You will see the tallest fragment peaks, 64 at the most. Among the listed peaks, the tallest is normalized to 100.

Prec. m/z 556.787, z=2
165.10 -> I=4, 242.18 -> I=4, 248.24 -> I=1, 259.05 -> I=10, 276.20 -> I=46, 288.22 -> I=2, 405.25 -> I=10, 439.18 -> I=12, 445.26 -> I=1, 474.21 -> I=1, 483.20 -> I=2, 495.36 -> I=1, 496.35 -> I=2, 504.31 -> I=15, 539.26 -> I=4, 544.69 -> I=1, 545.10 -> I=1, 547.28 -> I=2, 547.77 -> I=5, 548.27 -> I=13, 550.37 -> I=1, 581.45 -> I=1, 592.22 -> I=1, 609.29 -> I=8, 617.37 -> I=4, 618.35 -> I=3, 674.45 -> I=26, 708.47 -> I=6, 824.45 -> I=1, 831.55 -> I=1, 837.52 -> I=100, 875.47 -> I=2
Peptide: FQYGLVETR
Assignment confidence: almost certain
Mods: none
Elemental formula: C51H77N13O15
Theoretical neutral mass: 1111.5662 Da
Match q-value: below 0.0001
Species: Prymnesium parvum
Neutral mass: 1111.559 Da
Order taken from the database: E7-R9
Peak labels: {"405.25": "y3", "504.31": "y4", "617.37": "y5", "674.45": "y6", "837.52": "y7", "483.20": "y8²⁺", "439.18": "b3", "496.35": "b4", "609.29": "b5", "708.47": "b6", "259.05": "b2-NH3 or y2-NH3", "276.20": "y2 or b2", "547.77": "prec-H2O²⁺"}

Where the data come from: The sample was prepared from Prymnesium parvum. Experimental condition: strain: 12B1; material: lyophilized cell pellet; extract: tryptic peptides (urea/SDS lysate). The protease used was trypsin. Instrument = Orbitrap Fusion; fragmentation = CID. Fragment m/z values are accurate only to about 0.5.